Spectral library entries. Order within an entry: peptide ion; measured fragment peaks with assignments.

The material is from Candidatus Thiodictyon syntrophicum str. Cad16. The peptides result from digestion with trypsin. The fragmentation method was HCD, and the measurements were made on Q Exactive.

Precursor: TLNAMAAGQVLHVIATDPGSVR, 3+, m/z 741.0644
120.081,1
125.054,1
127.899,1
136.076,2
139.632,2
143.118,2
158.093,3 <y1-NH3>
159.092,2
166.207,1
166.386,2
167.055,3
171.611,2
175.119,2 <y1>
179.855,2
186.087,9 <internal NA>
187.144,36 <a2>
193.269,2
200.633,2
203.102,1
209.140,3
215.139,15 <b2>
228.134,4 <internal LN>
239.095,2
243.134,4
264.743,2
285.156,3 <internal GQV>
299.062,20
299.171,5 <internal LNA>
303.245,2
325.150,2
327.167,2
329.181,7 <b3>
338.141,2
356.218,2
359.029,10
388.167,2 <internal NAMA>
394.359,2
400.219,11 <b4>
428.767,2
453.505,2
475.219,2
515.294,100 <y5>
731.371,3 <y7>
784.465,5
802.405,9 <y8>
845.970,8 <y17^2>
911.486,3 <y18^2>
915.487,20 <y9>
929.819,3
947.006,4 <y19^2>
985.651,2
1014.558,3 <y10>
1015.570,4
1092.573,3
1104.433,3
1105.602,3
1151.620,10 <y11>
1177.645,4
1376.915,3
1991.504,4
2038.495,3
ID confidence: high

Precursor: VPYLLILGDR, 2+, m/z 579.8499
123.102,9
136.076,15 <immonium Y>
138.895,10
142.823,10
159.091,13
175.119,17 <y1>
191.160,12
191.873,12
194.116,17
196.204,14
233.128,34 <internal PY-CO>
261.122,27 <internal PY>
301.751,16
316.042,16
347.168,18 <y3>
374.208,17 <internal PYL>
390.934,16
449.320,16
497.763,23
503.083,21
573.337,24 <y5>
686.419,100 <y6>
799.504,32 <y7>
828.088,19
960.808,21
962.562,36 <y8>
ID confidence: high